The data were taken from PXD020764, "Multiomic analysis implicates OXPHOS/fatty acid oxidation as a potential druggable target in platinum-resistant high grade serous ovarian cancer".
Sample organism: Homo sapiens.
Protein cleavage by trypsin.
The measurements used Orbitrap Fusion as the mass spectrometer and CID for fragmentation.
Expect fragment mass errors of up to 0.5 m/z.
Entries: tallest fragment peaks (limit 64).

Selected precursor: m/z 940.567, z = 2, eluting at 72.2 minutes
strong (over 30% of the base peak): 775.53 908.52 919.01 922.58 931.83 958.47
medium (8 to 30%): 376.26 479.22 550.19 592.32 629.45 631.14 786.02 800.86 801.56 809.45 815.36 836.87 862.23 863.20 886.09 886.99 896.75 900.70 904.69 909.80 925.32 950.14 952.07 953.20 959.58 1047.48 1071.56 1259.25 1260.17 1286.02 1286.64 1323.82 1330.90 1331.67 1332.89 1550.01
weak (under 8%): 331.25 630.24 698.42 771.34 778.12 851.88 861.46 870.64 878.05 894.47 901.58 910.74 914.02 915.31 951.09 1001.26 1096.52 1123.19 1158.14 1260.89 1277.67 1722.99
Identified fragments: {"958.47": "y7", "922.58": "b7", "775.53": "y13 2+", "931.83": "p-H2O 2+", "904.69": "b7-H2O", "1550.01": "y13", "809.45": "b6", "1330.90": "b11", "959.58": "y7 isotope", "1071.56": "y8", "376.26": "y1", "550.19": "y3", "331.25": "b1", "861.46": "y6", "698.42": "y11 2+", "894.47": "a7"}
Call: [TMT6plex]-TPGPGK[Acetyl]LPPTLSSK[TMT6plex]
Confidence: 99%
Elemental formula: C80[13C]8H148N18[15N]2O24
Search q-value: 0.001
Order not fixed by the main ion series: P2-G3, P4-K6, P9-L11